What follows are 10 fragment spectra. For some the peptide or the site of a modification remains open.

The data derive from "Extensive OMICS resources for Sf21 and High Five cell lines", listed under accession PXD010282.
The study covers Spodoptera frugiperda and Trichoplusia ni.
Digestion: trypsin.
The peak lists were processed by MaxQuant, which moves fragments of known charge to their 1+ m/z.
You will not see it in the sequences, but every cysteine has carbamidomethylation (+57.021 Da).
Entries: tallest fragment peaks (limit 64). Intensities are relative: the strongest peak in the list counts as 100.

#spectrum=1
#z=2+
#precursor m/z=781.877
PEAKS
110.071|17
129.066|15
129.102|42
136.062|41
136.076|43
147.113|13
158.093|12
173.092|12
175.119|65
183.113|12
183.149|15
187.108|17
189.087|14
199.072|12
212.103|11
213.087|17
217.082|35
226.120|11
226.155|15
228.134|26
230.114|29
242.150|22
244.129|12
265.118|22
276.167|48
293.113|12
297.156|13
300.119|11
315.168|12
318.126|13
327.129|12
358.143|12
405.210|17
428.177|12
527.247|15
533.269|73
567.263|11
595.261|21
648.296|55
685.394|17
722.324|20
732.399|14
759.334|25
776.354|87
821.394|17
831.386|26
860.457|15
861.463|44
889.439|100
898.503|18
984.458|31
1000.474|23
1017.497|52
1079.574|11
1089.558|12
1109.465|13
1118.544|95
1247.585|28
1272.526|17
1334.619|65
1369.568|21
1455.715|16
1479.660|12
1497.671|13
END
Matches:
  AGVSETQLQDQETR at M+1 - secure, 99%
Explained intensity: 59%; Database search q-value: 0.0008; Residues the ladder does not order: A1-G2
Peaks accounted for: b2 (129.066), y1-NH3 (158.093), y1 (175.119), int(VS) (187.108), int(SE-CO) (189.087), int(SE-H2O) (199.072), int(TQ-H2O) (212.103), int(SE) (217.082), int(GVS-H2O) (226.120), b3 (228.134), int(TQ) (230.114), int(QL) (242.150), int(GVS) (244.129), y2 (276.167), b4-H2O (297.156), b4 (315.168), y3 (405.210), b6-H2O (527.247), y4 (533.269), y5 (648.296), y6-NH3 (759.334), y6 (776.354), y7 (889.439), y8-NH3 (1000.474), y8 (1017.497), y9 (1118.544), y10 (1247.585), y11 (1334.619)

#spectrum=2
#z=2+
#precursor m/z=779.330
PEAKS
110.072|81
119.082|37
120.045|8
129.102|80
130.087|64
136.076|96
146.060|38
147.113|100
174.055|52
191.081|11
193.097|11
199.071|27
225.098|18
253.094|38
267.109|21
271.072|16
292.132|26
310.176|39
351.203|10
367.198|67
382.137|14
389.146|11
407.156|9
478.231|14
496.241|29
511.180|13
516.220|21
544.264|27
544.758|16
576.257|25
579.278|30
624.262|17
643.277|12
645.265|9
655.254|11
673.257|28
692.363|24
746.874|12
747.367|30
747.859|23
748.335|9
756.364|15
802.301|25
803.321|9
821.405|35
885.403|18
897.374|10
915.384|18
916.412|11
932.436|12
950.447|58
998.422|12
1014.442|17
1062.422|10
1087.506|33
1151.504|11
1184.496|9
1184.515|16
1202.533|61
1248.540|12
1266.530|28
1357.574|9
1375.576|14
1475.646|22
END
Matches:
  TW[Trp->Kynurenin]DHEELM[Oxidation]EGYK - probable, 90%
Explained intensity: 72%; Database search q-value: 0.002; Residues the ladder does not order: T1-W2
Peaks accounted for: imm H (110.072), y1-H2O (129.102), y1-NH3 (130.087), imm Y (136.076), y1 (147.113), int(DH-CO) (225.098), int(DH) (253.094), int(HE) (267.109), b2 (292.132), y2 (310.176), y3 (367.198), int(DHE) (382.137), b3-H2O (389.146), b3 (407.156), y4-H2O (478.231), y4 (496.241), int(DHEE) (511.180), y9++ (576.257), y5-CH4SO (579.278), y5 (643.277), a5 (645.265), b5-H2O (655.254), b5 (673.257), y6-CH4SO (692.363), y6 (756.364), b6 (802.301), y7-CH4SO (821.405), y7 (885.403), b7-H2O (897.374), b7 (915.384), y8-CH4SO (950.447), b8-CH4SO (998.422), y8 (1014.442), b8 (1062.422), y9-CH4SO (1087.506), y9 (1151.504), y10-CH4SO (1202.533), y10 (1266.530)

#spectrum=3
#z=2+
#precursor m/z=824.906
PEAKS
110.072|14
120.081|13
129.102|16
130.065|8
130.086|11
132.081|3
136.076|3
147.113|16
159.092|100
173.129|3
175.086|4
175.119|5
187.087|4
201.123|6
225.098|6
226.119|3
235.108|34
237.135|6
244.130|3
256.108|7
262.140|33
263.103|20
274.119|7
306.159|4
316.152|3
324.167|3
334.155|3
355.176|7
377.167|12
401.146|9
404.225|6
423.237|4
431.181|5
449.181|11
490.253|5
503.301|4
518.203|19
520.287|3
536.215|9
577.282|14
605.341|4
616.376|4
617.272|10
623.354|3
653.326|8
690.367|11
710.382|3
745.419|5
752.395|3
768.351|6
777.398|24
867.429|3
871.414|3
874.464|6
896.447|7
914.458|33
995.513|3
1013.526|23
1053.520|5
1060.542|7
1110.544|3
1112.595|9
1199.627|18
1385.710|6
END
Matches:
  DFWSVVHSLSLDDK at M+1 - secure, 99%
Explained intensity: 82%; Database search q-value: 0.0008; Species: Spodoptera frugiperda; Residues the ladder does not order: D1-F2
Peaks accounted for: imm H (110.072), imm F (120.081), y1-H2O (129.102), y1-NH3 (130.086), y1 (147.113), imm W (159.092), int(SL-CO) (173.129), int(SL) (201.123), int(HS) (225.098), a2 (235.108), int(VH) (237.135), y2-H2O (244.130), int(WS-H2O) (256.108), y2 (262.140), b2 (263.103), int(WS) (274.119), int(FW-CO) (306.159), int(SLD) (316.152), int(VHS) (324.167), int(FW) (334.155), y3 (377.167), int(SVVH) (423.237), int(SLDD) (431.181), b3 (449.181), y4 (490.253), b4-H2O (518.203), b4 (536.215), y5 (577.282), b5-H2O (617.272), y6 (690.367), y7 (777.398), b7 (871.414), y8-H2O (896.447), y8 (914.458), y9-H2O (995.513), y9 (1013.526), b9-H2O (1053.520), y10 (1112.595), y11 (1199.627), y12 (1385.710)

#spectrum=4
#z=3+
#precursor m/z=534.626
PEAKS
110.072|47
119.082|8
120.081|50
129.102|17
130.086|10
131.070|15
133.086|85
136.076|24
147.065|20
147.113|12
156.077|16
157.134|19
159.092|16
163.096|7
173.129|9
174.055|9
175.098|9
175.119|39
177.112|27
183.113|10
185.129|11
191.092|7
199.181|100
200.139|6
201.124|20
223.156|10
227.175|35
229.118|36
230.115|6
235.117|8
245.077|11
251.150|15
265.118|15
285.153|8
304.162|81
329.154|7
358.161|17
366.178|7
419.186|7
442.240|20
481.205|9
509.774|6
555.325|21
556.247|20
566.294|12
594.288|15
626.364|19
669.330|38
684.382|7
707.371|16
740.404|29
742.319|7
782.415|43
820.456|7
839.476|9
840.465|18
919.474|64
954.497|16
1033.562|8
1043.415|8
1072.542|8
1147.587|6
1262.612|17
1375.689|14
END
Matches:
  IIIDEVHLLHDER - secure, 99%
Explained intensity: 50%; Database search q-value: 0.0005; Residues the ladder does not order: none
Peaks accounted for: imm H (110.072), y1 (175.119), a2 (199.181), int(ID-CO) (201.124), int(HL-CO) (223.156), b2 (227.175), int(ID) (229.118), int(DE) (245.077), int(HL) (251.150), y2 (304.162), int(IDE) (358.161), int(EVH) (366.178), y3 (419.186), int(DEVH) (481.205), y8++ (509.774), y4 (556.247), y5 (669.330), y6 (782.415), b7 (820.456), y7 (919.474), y9 (1147.587), y10 (1262.612), y11 (1375.689)

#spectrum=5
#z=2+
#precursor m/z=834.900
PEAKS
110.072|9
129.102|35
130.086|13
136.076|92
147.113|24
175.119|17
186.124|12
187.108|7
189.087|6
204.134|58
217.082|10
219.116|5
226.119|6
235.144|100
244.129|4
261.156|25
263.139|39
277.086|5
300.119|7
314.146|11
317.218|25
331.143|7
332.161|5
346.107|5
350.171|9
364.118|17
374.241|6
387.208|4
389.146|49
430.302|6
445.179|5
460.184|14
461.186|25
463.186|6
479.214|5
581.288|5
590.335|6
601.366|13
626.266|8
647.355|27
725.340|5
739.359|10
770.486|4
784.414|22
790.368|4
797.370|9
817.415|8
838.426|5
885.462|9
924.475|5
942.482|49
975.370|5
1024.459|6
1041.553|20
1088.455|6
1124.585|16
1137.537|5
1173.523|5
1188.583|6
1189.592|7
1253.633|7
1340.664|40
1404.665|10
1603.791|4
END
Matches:
  YVSEM[Oxidation]VGTHGCLLGK at M+2 - secure, 99%
Explained intensity: 72%; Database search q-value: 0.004; Residues the ladder does not order: Y1-V2
Peaks accounted for: imm H (110.072), y1-H2O (129.102), y1-NH3 (130.086), imm Y (136.076), y1 (147.113), y2-H2O (186.124), y2-NH3 (187.108), int(SE-CO) (189.087), y2 (204.134), int(SE) (217.082), a2 (235.144), b2 (263.139), int(EM[Oxidation]) (277.086), y3 (317.218), int(GCL) (331.143), b3-H2O (332.161), int(SEM[Oxidation]-H2O) (346.107), b3 (350.171), int(SEM[Oxidation]) (364.118), int(CLL) (387.208), y4 (430.302), int(VSEM[Oxidation]) (463.186), b4 (479.214), y5 (590.335), y6 (647.355), y7 (784.414), y8 (885.462), y9-H2O (924.475), y9 (942.482), y10 (1041.553), y11-CH4SO (1124.585), y11 (1188.583), y11 M+1 (1189.592), y12-CH4SO (1253.633), y13-CH4SO (1340.664), y13 (1404.665)

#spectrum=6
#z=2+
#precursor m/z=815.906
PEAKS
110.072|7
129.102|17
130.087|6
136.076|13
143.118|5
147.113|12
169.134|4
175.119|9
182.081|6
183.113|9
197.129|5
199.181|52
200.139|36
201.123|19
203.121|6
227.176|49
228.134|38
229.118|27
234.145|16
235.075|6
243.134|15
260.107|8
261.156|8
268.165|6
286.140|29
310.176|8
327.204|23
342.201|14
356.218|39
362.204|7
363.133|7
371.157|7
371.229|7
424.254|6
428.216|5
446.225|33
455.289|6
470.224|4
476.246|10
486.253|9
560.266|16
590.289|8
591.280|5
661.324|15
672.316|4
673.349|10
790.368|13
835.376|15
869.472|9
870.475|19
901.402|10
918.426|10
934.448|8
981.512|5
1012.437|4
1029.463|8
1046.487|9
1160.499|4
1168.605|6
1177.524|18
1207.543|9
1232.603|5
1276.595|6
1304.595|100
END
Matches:
  VEGISM[Oxidation]Q[Deamidated]PVLNPDSK - uncertain, 55%
  VEGISM[Oxidation]QPVLNPDSK at M+1 - outside chance, 30%
Peaks accounted for, taking the likeliest candidate: y1-H2O (129.102), y1-NH3 (130.087), y1 (147.113), a2 (201.123), b2 (229.118), y2 (234.145), b3 (286.140), int(VLN) (327.204), int(PVLN) (424.254), y4-H2O (428.216), y4 (446.225), b5 (486.253), y5 (560.266), y6 (673.349), y8 (869.472)

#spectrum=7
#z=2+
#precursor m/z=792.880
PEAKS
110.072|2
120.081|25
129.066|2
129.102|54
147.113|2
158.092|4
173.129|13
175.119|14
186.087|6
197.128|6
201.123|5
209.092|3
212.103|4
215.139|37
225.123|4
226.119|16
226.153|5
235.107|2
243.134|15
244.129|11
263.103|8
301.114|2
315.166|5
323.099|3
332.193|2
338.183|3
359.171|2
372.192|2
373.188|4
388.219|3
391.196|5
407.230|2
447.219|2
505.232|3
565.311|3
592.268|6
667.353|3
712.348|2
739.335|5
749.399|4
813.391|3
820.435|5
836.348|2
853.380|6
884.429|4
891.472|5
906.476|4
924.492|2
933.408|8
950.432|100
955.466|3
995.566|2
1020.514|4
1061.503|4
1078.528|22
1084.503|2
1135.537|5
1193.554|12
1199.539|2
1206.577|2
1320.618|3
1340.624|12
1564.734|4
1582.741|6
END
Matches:
  EIFDKPNFSNSER at M+2 - secure, 99%
Explained intensity: 62%; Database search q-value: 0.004; Residues the ladder does not order: E1-I2, S11-E12
Peaks accounted for: imm F (120.081), y1-NH3 (158.092), y1 (175.119), int(PN) (212.103), a2 (215.139), b2-H2O (225.123), int(KP) (226.153), int(FS) (235.107), b2 (243.134), int(DK) (244.129), int(FD) (263.103), int(PNF) (359.171), b3-H2O (372.192), y3 (391.196), b4 (505.232), y5 (592.268), y6 (739.335), y7-NH3 (836.348), y7 (853.380), y8-NH3 (933.408), y8 (950.432), b9-NH3 (1061.503), b9 (1078.528), y10 (1193.554), y11 (1340.624), parent (1582.741)

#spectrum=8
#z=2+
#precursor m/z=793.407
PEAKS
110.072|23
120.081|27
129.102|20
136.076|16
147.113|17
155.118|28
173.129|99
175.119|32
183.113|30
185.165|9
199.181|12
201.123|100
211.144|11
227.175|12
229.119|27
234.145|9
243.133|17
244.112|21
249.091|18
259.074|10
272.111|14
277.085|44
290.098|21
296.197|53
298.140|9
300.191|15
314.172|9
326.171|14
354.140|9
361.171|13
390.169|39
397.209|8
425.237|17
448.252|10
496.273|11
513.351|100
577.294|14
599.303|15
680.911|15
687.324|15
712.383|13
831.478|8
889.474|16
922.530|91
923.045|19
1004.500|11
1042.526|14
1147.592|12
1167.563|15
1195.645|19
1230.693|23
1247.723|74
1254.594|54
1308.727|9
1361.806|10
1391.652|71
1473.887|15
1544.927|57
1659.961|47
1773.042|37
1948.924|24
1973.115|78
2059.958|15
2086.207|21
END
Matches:
  M[Oxidation]ELCLPLLTTYSK at M+1 - secure, 99%
Explained intensity: 20%; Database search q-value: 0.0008; Residues the ladder does not order: M1-E2, C4-L5, P6-L7
Peaks accounted for: y1-H2O (129.102), imm Y (136.076), y1 (147.113), y2 (234.145), a2 (249.091), b2-H2O (259.074), b2 (277.085), b3-CH4SO (326.171), b3 (390.169), y3 (397.209), y5 (599.303), y6 (712.383), y8 (922.530), y10 (1195.645), y11 (1308.727)

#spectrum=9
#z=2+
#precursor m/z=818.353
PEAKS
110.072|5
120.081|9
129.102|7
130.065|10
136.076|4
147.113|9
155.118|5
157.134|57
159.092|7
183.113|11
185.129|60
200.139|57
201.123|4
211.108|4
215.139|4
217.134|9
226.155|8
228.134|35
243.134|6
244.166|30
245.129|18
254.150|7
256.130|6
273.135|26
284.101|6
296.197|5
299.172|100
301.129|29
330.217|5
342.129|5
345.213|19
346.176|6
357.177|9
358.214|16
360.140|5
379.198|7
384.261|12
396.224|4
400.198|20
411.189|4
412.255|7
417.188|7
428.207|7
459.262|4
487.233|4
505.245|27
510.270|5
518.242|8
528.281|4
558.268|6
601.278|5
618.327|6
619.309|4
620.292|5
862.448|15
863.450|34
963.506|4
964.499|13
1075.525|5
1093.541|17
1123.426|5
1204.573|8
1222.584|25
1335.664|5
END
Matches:
  NWVLGPDNCYHFN - outside chance, 30%
Peaks accounted for: imm H (110.072), imm F (120.081), imm Y (136.076), imm W (159.092), a2 (273.135), b2-NH3 (284.101), b2 (301.129), b3 (400.198), y3 (417.188), y9 (1123.426)

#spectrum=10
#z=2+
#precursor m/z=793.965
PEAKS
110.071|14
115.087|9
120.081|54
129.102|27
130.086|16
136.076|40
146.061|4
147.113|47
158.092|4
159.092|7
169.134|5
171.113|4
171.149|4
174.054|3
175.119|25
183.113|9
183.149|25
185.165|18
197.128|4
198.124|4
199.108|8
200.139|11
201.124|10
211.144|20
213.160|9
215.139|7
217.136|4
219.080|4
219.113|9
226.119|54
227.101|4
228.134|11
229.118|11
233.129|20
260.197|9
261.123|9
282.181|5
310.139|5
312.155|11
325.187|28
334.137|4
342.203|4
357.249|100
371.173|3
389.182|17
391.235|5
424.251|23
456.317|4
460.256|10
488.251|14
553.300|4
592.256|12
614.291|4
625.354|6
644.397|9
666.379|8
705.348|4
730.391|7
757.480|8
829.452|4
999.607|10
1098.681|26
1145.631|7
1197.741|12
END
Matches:
  YPQVVELLTSVPLK at M+1 - secure, 99%
Explained intensity: 49%; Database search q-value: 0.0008; Residues the ladder does not order: Y1-P2, E6-L7, T9-S10
Peaks accounted for: y1-H2O (129.102), y1-NH3 (130.086), imm Y (136.076), y1 (147.113), a2 (233.129), y2 (260.197), b2 (261.123), int(PQV) (325.187), int(VEL) (342.203), y3 (357.249), b3-H2O (371.173), b3 (389.182), y4 (456.317), a4 (460.256), b4 (488.251), int(PQVVE) (553.300), y6 (644.397), int(PQVVEL) (666.379), y7 (757.480), b7 (829.452), y9 (999.607), y10 (1098.681), y11 (1197.741)